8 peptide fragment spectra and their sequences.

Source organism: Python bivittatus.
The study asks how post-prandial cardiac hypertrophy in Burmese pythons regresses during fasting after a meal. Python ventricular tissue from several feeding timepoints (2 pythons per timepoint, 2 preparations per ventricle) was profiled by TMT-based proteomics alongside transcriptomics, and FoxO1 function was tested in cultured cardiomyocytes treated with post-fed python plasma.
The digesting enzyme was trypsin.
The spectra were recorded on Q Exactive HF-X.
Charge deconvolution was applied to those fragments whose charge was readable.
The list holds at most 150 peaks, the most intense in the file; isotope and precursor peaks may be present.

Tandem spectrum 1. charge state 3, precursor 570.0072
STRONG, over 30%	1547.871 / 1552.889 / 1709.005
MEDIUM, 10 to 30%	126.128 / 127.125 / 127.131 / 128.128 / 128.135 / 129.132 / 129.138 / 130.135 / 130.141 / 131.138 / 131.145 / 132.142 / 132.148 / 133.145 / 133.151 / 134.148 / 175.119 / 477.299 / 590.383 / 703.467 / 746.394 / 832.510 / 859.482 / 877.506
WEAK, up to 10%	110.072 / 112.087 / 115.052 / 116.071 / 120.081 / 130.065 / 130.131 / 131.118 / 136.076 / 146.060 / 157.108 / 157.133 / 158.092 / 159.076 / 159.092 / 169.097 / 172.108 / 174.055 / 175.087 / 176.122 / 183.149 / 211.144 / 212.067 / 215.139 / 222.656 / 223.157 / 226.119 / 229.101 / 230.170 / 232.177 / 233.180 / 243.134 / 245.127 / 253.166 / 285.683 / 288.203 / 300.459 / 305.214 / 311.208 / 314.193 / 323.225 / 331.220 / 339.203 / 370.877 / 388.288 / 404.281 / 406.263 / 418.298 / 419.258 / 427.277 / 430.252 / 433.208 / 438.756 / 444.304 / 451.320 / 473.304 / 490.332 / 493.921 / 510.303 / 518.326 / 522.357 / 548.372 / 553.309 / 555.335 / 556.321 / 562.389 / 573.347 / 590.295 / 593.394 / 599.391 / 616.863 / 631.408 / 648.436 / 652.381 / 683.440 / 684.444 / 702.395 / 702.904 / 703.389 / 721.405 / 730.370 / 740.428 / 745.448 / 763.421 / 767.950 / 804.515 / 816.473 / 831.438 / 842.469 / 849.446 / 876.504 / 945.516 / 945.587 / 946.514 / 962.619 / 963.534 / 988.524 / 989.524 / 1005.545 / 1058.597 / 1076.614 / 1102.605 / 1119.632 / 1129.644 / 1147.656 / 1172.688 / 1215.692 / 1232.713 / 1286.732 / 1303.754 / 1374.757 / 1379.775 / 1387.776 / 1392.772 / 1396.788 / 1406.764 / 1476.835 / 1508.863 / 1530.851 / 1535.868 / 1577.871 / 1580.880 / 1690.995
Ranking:
- [TMTpro]-TALLELW[Trp->Kynurenin]ELRR (prob. 90%)
Source protein: Spectrin alpha chain, non-erythrocytic 1 (SPTAN1, A0A9F2WB58)
Position in protein: 462-472
Observed mass: 1707.000 Da
Fragment annotation: 590.383 [b3], 133.145 [tag reporter], 132.148 [tag reporter], 175.119 [y1], 132.142 [tag reporter], 131.138 [tag reporter], 128.128 [tag reporter], 746.394 [y5-NH3], 129.132 [tag reporter], 134.148 [tag reporter], 131.145 [tag reporter], 128.135 [tag reporter], 129.138 [tag reporter], 130.141 [tag reporter], 130.135 [tag reporter], 133.151 [tag reporter], 127.125 [tag reporter], 477.299 [b2], 832.510 [b5], 127.131 [tag reporter], 703.467 [b4], 859.482 [y6-NH3], 126.128 [tag reporter], 556.321 [y4-NH3], 406.263 [b1], 438.756 [y6 2+], 112.087 [immonium R-NH3], 988.524 [y7-NH3], 305.214 [intact tag], 159.092 [immonium W], 763.421 [y5], 427.277 [y3-NH3], 176.122 [y1 M+1], 444.304 [y3], 222.656 [y3 2+], 573.347 [y4], 1005.545 [y7], 562.389 [a3], 158.092 [y1-NH3], 157.108 [y1-H2O], 876.504 [y6], 433.208 [internal-ELW[Trp->Kynurenin]], 945.587 [b6], 314.193 [y2-NH3], 555.335 [y4-H2O], 130.131 [tag reporter], 804.515 [a5], 331.220 [y2], 223.157 [y3 2+ M+1]

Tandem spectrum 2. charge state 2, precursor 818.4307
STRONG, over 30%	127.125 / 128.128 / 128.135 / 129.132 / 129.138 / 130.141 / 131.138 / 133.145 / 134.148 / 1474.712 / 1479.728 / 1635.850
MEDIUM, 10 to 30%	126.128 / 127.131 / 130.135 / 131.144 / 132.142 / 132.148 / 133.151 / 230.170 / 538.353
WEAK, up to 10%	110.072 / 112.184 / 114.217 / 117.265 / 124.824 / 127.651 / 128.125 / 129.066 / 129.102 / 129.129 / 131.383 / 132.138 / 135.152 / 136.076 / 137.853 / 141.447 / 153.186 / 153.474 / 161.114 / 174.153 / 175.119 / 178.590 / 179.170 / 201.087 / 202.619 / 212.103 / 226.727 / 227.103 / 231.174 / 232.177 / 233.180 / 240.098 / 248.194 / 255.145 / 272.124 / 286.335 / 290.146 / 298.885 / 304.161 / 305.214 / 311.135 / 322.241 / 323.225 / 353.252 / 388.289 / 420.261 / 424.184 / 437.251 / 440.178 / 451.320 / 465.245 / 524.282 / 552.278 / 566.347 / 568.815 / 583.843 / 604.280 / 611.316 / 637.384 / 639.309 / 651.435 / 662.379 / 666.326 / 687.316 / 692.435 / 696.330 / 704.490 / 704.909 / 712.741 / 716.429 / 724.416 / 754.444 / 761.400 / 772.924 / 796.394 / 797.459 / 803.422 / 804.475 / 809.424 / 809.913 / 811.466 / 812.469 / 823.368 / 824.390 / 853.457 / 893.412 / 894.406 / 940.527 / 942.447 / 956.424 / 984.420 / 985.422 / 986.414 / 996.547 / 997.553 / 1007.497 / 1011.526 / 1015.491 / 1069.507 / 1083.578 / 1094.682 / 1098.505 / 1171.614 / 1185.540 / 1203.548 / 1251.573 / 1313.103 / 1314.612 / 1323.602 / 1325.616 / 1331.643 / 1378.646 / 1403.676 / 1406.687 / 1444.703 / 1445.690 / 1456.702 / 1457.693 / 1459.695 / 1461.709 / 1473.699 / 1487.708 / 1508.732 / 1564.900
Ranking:
- [TMTpro]-C[Carbamidomethyl]SSGQC[Carbamidomethyl]ISK[TMTpro] at M+1 (prob. 99%)
Source protein: Complement component C7 (C7, A0A9F2WL54)
Position in protein: 45-53
Observed mass: 1634.847 Da (M+1 peak)
Fragment annotation: 134.148 [tag reporter], 129.138 [tag reporter], 128.135 [tag reporter], 133.145 [tag reporter], 128.128 [tag reporter], 131.138 [tag reporter], 129.132 [tag reporter], 127.125 [tag reporter], 130.141 [tag reporter], 130.135 [tag reporter], 127.131 [tag reporter], 132.148 [tag reporter], 133.151 [tag reporter], 132.142 [tag reporter], 131.144 [tag reporter], 538.353 [y2], 126.128 [tag reporter], 451.320 [y1], 305.214 [intact tag], 465.245 [b1], 824.390 [b5], 985.422 [b6 M+1], 984.420 [b6], 552.278 [b2], 651.435 [y3], 639.309 [b3], 997.553 [y6 M+1], 956.424 [a6], 1083.578 [y7], 812.469 [y4 M+1], 811.466 [y4], 696.330 [b4], 437.251 [a1], 996.547 [y6], 135.152 [tag reporter], 796.394 [a5], 129.129 [tag reporter], 128.125 [tag reporter], 524.282 [a2], 611.316 [a3], 132.138 [tag reporter]

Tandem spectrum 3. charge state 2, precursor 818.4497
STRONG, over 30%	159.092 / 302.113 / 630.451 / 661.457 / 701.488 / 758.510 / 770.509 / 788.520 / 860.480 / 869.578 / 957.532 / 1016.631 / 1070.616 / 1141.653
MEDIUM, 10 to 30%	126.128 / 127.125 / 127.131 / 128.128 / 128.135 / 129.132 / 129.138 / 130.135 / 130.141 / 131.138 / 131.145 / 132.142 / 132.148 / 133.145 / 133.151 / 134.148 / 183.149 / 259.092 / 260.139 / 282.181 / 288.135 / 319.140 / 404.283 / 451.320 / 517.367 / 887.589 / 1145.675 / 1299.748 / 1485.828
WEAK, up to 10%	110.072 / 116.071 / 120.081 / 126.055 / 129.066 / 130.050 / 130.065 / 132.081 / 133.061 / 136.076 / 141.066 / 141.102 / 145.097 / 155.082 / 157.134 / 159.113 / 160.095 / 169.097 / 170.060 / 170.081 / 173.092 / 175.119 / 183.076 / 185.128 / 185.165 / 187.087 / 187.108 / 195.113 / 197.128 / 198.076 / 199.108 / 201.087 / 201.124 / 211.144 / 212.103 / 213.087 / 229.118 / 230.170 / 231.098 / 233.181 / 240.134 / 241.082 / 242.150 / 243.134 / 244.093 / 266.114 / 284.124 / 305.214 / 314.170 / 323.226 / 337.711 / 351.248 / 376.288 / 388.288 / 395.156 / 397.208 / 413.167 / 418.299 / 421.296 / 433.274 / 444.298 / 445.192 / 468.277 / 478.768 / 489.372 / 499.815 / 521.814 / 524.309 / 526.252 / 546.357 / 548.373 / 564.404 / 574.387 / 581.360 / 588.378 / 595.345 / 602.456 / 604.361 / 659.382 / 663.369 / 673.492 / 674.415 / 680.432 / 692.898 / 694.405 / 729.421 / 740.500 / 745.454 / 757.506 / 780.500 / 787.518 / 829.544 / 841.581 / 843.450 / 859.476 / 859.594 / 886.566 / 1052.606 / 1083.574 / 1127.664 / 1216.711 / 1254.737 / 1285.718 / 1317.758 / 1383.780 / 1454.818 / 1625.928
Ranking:
- [TMTpro]-VILASVEEATWN (prob. 99%)
Source protein: Catenin alpha-3 (CTNNA3, A0A9F2R4X3)
Position in protein: 58-69
Observed mass: 1634.885 Da
Specificity: one end was not made by the enzyme
Fragment annotation: 770.509 [b5-H2O], 159.092 [immonium W], 869.578 [b6-H2O], 788.520 [b5], 701.488 [b4], 302.113 [y2-NH3], 630.451 [b3], 1016.631 [b7], 134.148 [tag reporter], 131.138 [tag reporter], 129.138 [tag reporter], 133.145 [tag reporter], 128.128 [tag reporter], 517.367 [b2], 128.135 [tag reporter], 127.131 [tag reporter], 127.125 [tag reporter], 126.128 [tag reporter], 130.135 [tag reporter], 404.283 [b1], 129.132 [tag reporter], 132.142 [tag reporter], 132.148 [tag reporter], 133.151 [tag reporter], 130.141 [tag reporter], 131.145 [tag reporter], 1145.675 [b8], 319.140 [y2], 887.589 [b6], 1299.748 [b10-H2O], 288.135 [internal-TW], 1485.828 [b11-H2O], 260.139 [internal-TW-CO], 259.092 [internal-EE], 305.214 [intact tag], 1216.711 [b9], 183.076 [internal-EA-H2O], 229.118 [internal-VE], 376.288 [a1], 241.082 [internal-EE-H2O], 155.082 [internal-AT-H2O], 160.095 [immonium W M+1], 185.128 [internal-LA], 173.092 [internal-AT], 187.108 [internal-SV], 201.087 [internal-EA], 201.124 [internal-VE-CO], 157.134 [internal-LA-CO], 231.098 [internal-EE-CO], 159.113 [internal-SV-CO], 445.192 [internal-SVEE], 859.594 [a6], 489.372 [a2], 1317.758 [b10], 169.097 [internal-SV-H2O], 145.097 [internal-AT-CO], 602.456 [a3], 1127.664 [b8-H2O], 673.492 [a4]

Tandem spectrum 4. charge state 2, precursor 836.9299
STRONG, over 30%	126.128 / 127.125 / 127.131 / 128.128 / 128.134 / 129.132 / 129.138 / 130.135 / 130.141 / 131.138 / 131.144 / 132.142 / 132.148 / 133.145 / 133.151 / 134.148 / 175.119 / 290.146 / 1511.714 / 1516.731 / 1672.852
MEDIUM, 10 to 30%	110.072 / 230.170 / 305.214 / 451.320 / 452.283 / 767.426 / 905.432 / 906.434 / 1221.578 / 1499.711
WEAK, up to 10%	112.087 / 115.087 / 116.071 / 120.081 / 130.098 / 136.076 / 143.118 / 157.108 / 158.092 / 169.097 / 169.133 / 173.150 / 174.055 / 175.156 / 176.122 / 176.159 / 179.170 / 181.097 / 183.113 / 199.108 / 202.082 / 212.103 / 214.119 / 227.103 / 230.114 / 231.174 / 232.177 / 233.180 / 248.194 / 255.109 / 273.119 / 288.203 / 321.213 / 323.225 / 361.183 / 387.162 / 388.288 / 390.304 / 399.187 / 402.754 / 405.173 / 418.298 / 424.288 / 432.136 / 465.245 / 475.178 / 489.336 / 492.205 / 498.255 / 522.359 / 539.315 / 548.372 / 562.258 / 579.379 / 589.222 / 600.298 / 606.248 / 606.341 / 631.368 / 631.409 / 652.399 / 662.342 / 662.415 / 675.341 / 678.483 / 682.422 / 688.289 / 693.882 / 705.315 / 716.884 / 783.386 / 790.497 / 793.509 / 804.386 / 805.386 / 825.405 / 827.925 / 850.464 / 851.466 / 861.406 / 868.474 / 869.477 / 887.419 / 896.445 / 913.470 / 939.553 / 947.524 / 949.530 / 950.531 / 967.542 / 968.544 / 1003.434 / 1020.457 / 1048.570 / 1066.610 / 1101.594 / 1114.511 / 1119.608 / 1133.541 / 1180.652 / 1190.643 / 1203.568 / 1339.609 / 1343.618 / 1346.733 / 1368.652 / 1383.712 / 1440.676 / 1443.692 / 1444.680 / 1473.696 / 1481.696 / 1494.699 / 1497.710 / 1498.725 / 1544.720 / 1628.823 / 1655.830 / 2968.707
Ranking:
- [TMTpro]-FSLDTVVNSDDR at M+1 (prob. 99%)
Source protein: Iron-sulfur cluster assembly 2 homolog, mitochondrial (ISCA2, A0A9F2RAE3)
Position in protein: 103-114
Observed mass: 1671.845 Da (M+1 peak)
Fragment annotation: 127.131 [tag reporter], 129.132 [tag reporter], 128.134 [tag reporter], 128.128 [tag reporter], 127.125 [tag reporter], 131.138 [tag reporter], 129.138 [tag reporter], 134.148 [tag reporter], 126.128 [tag reporter], 130.135 [tag reporter], 133.145 [tag reporter], 130.141 [tag reporter], 132.148 [tag reporter], 131.144 [tag reporter], 133.151 [tag reporter], 132.142 [tag reporter], 175.119 [y1], 290.146 [y2], 906.434 [y8 M+1], 767.426 [b4], 305.214 [intact tag], 905.432 [y8], 452.283 [b1], 539.315 [b2], 424.288 [a1], 869.477 [b5 M+1], 1020.457 [y9], 1066.610 [b7], 273.119 [y2-NH3], 968.544 [b6 M+1], 120.081 [immonium F], 868.474 [b5], 158.092 [y1-NH3], 652.399 [b3], 606.248 [y5], 176.122 [y1 M+1], 1133.541 [y10], 705.315 [y6], 589.222 [y5-NH3], 492.205 [y4], 112.087 [immonium R-NH3], 967.542 [b6], 950.531 [b6-H2O M+1], 939.553 [a6], 851.466 [b5-H2O M+1], 1003.434 [y9-NH3], 1180.652 [b8], 405.173 [y3], 850.464 [b5-H2O], 157.108 [y1-H2O], 475.178 [y4-NH3], 805.386 [y7 M+1], 949.530 [b6-H2O], 804.386 [y7], 432.136 [internal-NSDD], 688.289 [y6-NH3], 887.419 [y8-H2O], 387.162 [y3-H2O]

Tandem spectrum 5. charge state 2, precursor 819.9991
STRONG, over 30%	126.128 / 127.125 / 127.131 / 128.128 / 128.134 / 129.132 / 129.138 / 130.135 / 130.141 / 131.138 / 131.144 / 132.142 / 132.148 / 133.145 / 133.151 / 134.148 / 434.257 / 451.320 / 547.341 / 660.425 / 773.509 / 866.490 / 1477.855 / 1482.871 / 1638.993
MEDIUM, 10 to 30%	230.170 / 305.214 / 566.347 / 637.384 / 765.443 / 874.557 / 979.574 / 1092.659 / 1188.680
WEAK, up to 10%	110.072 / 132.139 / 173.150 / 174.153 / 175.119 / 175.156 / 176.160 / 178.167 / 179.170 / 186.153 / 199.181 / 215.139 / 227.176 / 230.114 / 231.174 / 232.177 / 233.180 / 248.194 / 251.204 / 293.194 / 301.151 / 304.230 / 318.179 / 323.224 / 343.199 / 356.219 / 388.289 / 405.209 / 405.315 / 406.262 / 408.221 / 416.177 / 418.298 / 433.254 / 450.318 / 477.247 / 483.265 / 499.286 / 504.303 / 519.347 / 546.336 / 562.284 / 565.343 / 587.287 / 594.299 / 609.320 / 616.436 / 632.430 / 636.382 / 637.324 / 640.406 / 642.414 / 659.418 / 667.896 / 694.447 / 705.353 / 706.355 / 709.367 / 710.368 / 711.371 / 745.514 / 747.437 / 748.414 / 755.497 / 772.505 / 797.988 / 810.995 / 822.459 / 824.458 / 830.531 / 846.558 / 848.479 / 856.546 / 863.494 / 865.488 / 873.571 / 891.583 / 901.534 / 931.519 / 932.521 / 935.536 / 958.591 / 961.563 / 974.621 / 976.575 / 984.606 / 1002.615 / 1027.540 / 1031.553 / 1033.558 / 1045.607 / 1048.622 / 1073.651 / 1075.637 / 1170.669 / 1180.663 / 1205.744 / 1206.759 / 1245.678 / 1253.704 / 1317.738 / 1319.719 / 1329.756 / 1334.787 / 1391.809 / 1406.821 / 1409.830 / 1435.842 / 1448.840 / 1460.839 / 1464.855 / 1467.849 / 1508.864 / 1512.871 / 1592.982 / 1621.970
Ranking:
- [TMTpro]-Q[Deamidated]LLITQADK[TMTpro] (prob. 99%)
Source protein: Myosin regulatory light chain 2, atrial isoform (MYL7, A0A9F2N141)
Position in protein: 128-136
Observed mass: 1637.984 Da
Fragment annotation: 1638.993 [prec], 660.425 [b3], 134.148 [tag reporter], 126.128 [tag reporter], 130.135 [tag reporter], 133.151 [tag reporter], 131.138 [tag reporter], 133.145 [tag reporter], 129.132 [tag reporter], 127.131 [tag reporter], 132.148 [tag reporter], 129.138 [tag reporter], 128.134 [tag reporter], 130.141 [tag reporter], 131.144 [tag reporter], 434.257 [b1], 451.320 [y1], 127.125 [tag reporter], 132.142 [tag reporter], 866.490 [y5], 128.128 [tag reporter], 547.341 [b2], 773.509 [b4], 979.574 [y6], 637.384 [y3], 1188.680 [b8], 566.347 [y2], 874.557 [b5], 305.214 [intact tag], 765.443 [y4], 1092.659 [y7], 1002.615 [b6], 1073.651 [b7], 1205.744 [y8], 632.430 [a3], 406.262 [a1], 856.546 [b5-H2O], 519.347 [a2], 745.514 [a4], 984.606 [b6-H2O], 748.414 [y4-NH3], 810.995 [prec-H2O 2+], 974.621 [a6], 848.479 [y5-H2O], 230.114 [internal-TQ], 747.437 [y4-H2O], 227.176 [internal-LL], 961.563 [y6-H2O], 846.558 [a5], 642.414 [b3-H2O], 416.177 [internal-TQAD], 1170.669 [b8-H2O], 343.199 [internal-ITQ], 301.151 [internal-TQA], 199.181 [internal-LL-CO], 132.139 [tag reporter], 755.497 [b4-H2O], 1075.637 [y7-NH3], 215.139 [internal-IT]

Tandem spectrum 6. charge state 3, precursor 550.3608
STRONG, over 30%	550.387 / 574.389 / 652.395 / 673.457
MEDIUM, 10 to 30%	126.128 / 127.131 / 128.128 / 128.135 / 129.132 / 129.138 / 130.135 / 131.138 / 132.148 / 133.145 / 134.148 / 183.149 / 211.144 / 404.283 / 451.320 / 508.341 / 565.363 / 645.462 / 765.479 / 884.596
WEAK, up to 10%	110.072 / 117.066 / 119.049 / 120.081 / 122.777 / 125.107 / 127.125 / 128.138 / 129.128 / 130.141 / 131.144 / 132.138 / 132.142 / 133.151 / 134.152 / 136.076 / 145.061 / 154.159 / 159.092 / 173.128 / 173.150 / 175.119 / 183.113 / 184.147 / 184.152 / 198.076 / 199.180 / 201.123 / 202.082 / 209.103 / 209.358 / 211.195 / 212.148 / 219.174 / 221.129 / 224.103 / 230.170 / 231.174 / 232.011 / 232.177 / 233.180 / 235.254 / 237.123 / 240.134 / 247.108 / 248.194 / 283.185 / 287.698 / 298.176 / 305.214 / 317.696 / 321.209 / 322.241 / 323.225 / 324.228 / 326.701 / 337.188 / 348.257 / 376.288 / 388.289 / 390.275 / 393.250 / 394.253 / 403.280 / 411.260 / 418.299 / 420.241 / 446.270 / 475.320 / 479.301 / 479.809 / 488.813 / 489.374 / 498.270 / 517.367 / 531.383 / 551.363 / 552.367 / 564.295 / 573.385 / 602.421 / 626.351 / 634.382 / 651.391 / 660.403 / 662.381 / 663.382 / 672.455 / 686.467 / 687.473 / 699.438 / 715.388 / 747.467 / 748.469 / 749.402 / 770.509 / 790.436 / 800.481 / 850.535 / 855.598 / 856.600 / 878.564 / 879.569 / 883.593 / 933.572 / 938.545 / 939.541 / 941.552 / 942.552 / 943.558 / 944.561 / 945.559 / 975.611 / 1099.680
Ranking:
- [TMTpro]-VLGVPILSGGK[TMTpro] at M+1 (prob. 99%)
Source protein: Acyl-coenzyme A amino acid N-acyltransferase 2 (LOC103064477, A0A9F5N2Y5)
Position in protein: 417-427
Observed mass: 1648.061 Da (M+1 peak)
Fragment annotation: 673.457 [b4], 574.389 [b3], 652.395 [y4], 565.363 [y3], 183.149 [internal-PI-CO], 508.341 [y2], 127.131 [tag reporter], 211.144 [internal-PI], 765.479 [y5], 404.283 [b1], 645.462 [a4], 128.128 [tag reporter], 130.135 [tag reporter], 126.128 [tag reporter], 131.138 [tag reporter], 129.132 [tag reporter], 451.320 [y1], 132.148 [tag reporter], 133.145 [tag reporter], 129.138 [tag reporter], 884.596 [b6 M+1], 134.148 [tag reporter], 128.135 [tag reporter], 132.142 [tag reporter], 127.125 [tag reporter], 130.141 [tag reporter], 770.509 [b5], 131.144 [tag reporter], 133.151 [tag reporter], 517.367 [b2], 883.593 [b6], 305.214 [intact tag], 376.288 [a1], 184.152 [internal-PI-CO M+1], 324.228 [internal-PIL], 201.123 [internal-LS], 212.148 [internal-PI M+1], 747.467 [y5-H2O], 173.128 [internal-LS-CO], 145.061 [internal-SG], 748.469 [y5-H2O M+1], 856.600 [a6 M+1], 855.598 [a6], 411.260 [internal-PILS], 634.382 [y4-H2O], 117.066 [internal-SG-CO], 879.569 [y6 M+1], 878.564 [y6], 975.611 [y7], 326.701 [y4 2+], 134.152 [tag reporter], 132.138 [tag reporter], 202.082 [internal-SGG], 183.113 [internal-LS-H2O], 317.696 [y4-H2O 2+], 128.138 [tag reporter], 283.185 [y3 2+], 489.374 [a2], 129.128 [tag reporter]

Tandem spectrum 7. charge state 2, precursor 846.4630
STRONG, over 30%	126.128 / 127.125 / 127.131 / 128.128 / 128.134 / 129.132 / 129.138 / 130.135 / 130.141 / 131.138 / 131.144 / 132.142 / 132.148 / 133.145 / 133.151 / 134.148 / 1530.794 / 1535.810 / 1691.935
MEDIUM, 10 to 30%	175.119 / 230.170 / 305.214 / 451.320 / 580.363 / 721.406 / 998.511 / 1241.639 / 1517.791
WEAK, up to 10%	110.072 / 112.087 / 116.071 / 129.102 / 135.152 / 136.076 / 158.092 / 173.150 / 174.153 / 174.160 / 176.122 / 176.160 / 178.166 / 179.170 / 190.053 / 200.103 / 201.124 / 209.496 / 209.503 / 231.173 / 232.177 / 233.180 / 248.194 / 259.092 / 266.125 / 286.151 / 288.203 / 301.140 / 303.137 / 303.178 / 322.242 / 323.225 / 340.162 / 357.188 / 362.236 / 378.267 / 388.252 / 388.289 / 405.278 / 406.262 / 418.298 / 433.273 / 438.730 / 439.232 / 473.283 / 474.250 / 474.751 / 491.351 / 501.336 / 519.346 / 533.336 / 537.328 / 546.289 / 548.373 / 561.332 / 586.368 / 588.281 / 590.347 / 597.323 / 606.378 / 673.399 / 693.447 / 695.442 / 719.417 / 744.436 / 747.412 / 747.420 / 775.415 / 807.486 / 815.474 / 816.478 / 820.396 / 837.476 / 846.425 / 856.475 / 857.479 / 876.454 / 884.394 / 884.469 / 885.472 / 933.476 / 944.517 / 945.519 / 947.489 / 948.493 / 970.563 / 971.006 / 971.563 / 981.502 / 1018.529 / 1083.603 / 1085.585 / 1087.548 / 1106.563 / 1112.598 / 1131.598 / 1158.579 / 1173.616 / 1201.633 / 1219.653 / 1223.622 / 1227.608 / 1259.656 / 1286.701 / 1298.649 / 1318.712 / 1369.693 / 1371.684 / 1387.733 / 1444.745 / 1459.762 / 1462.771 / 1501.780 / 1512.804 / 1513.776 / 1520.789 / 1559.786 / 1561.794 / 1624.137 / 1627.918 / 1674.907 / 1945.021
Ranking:
- [TMTpro]-QQWEAASLVAQR at M+1 (prob. 90%)
Source protein: Drebrin-like protein isoform X2 (DBNL, A0A9F2N8S7)
Position in protein: 199-210
Observed mass: 1690.911 Da (M+1 peak)
Fragment annotation: 134.148 [tag reporter], 131.138 [tag reporter], 128.128 [tag reporter], 133.145 [tag reporter], 132.148 [tag reporter], 133.151 [tag reporter], 132.142 [tag reporter], 129.132 [tag reporter], 131.144 [tag reporter], 127.125 [tag reporter], 130.141 [tag reporter], 129.138 [tag reporter], 130.135 [tag reporter], 128.134 [tag reporter], 127.131 [tag reporter], 126.128 [tag reporter], 305.214 [intact tag], 175.119 [y1], 433.273 [b1], 561.332 [b2], 816.478 [y8 M+1], 876.454 [b4], 1018.529 [b6], 1087.548 [b7-H2O], 815.474 [y8], 945.519 [y9 M+1], 747.412 [b3], 405.278 [a1], 673.399 [y6], 744.436 [y7], 286.151 [y2-NH3], 944.517 [y9], 473.283 [y4], 357.188 [y3-NH3], 719.417 [a3], 158.092 [y1-NH3], 948.493 [b5 M+1], 533.336 [a2], 947.489 [b5], 303.178 [y2], 176.122 [y1 M+1], 135.152 [tag reporter], 112.087 [immonium R-NH3], 586.368 [y5]

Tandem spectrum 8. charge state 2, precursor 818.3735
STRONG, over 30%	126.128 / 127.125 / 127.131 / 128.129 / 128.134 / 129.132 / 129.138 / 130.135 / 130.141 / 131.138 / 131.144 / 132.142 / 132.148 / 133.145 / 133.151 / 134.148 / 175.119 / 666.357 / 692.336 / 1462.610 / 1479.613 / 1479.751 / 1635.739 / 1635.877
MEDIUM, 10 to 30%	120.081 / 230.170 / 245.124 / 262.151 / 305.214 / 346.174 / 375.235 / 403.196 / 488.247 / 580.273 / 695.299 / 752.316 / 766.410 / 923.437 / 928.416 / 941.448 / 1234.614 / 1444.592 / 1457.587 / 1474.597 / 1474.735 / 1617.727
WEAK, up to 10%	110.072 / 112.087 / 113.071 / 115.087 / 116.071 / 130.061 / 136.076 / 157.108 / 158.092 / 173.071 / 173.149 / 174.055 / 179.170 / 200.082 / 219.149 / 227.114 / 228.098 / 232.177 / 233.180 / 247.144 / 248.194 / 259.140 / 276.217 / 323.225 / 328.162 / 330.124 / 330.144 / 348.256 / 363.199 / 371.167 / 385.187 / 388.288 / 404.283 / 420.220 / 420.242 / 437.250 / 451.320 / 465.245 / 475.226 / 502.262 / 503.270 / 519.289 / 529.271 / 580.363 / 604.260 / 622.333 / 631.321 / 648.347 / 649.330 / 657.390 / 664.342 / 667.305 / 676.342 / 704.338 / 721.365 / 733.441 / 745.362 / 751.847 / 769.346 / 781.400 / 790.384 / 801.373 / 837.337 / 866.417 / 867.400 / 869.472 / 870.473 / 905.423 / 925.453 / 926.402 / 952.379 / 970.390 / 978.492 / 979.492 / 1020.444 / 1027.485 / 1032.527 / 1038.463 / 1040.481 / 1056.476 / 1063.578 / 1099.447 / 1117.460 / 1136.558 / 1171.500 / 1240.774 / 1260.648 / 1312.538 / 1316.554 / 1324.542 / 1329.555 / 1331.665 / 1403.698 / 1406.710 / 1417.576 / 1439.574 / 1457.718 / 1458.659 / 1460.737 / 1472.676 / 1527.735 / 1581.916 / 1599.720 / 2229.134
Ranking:
- [TMTpro]-C[Carbamidomethyl]DDGW[Dioxidation]FVGTSR (prob. 90%)
Observed mass: 1634.732 Da
Fragment annotation: 132.148 [tag reporter], 130.135 [tag reporter], 133.145 [tag reporter], 129.132 [tag reporter], 132.142 [tag reporter], 128.129 [tag reporter], 130.141 [tag reporter], 128.134 [tag reporter], 131.144 [tag reporter], 134.148 [tag reporter], 129.138 [tag reporter], 666.357 [y6], 127.125 [tag reporter], 133.151 [tag reporter], 131.138 [tag reporter], 127.131 [tag reporter], 126.128 [tag reporter], 175.119 [y1], 1635.739 [prec], 941.448 [y8], 695.299 [b3], 305.214 [intact tag], 923.437 [y8-H2O], 245.124 [y2-NH3], 580.273 [b2], 346.174 [y3-NH3], 262.151 [y2], 120.081 [immonium F], 752.316 [b4], 403.196 [y4-NH3], 158.092 [y1-NH3], 1056.476 [y9], 867.400 [y7-NH3], 420.220 [y4], 465.245 [b1], 1038.463 [y9-H2O], 649.330 [y6-NH3], 519.289 [y5], 112.087 [immonium R-NH3], 667.305 [a3], 970.390 [b5], 952.379 [b5-H2O], 502.262 [y5-NH3], 437.250 [a1], 1117.460 [b6], 157.108 [y1-H2O], 648.347 [y6-H2O], 363.199 [y3], 1099.447 [b6-H2O], 1171.500 [y10], 866.417 [y7-H2O]